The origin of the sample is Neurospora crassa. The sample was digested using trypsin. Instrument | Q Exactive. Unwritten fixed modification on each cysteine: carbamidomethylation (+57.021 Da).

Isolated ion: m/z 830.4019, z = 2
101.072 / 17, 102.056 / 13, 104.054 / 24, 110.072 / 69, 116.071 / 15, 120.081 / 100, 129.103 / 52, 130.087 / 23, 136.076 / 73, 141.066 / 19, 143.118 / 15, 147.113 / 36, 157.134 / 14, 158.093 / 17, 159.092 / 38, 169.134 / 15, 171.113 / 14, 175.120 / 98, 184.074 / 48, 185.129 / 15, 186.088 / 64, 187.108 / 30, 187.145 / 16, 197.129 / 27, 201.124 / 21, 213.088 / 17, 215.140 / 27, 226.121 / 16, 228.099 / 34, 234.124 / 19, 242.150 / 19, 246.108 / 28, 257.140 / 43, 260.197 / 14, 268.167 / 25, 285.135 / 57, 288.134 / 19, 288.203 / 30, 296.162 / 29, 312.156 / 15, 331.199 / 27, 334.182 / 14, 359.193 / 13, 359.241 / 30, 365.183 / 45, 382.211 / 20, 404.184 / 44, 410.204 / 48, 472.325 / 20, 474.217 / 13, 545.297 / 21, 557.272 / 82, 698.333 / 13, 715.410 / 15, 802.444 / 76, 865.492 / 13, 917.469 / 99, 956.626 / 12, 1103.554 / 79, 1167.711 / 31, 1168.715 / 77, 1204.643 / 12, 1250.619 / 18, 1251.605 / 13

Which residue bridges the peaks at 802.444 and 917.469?
Peak-to-peak difference 115.025; matches aspartate (D), residue mass 115.027.

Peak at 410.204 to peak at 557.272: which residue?
gap=147.068; residue=phenylalanine (F); residue mass=147.068

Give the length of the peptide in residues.
It contains 14 residues.

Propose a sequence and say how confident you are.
{"[Gln->pyro-Glu]-QLANFWDSNELAIR": "fairly high, 90%"}

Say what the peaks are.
{"101.07": "imm. Q", "102.06": "imm. E", "120.08": "imm. F", "158.09": "y1-NH3", "159.09": "imm. W", "175.12": "y1", "197.13": "a2", "268.17": "a3", "288.20": "y2", "296.16": "b3", "359.24": "y3", "382.21": "a4", "410.20": "b4", "472.33": "y4", "557.27": "b5", "715.41": "y6", "802.44": "y7", "917.47": "y8", "1103.55": "y9", "1250.62": "y10"}

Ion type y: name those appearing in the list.
y1, y2, y3, y4, y6, y7, y8, y9 and y10.

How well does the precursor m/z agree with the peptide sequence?
The calculated m/z equals 830.4099; accordingly, the error equals -9.6 ppm.

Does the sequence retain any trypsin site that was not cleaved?
No missed cleavages.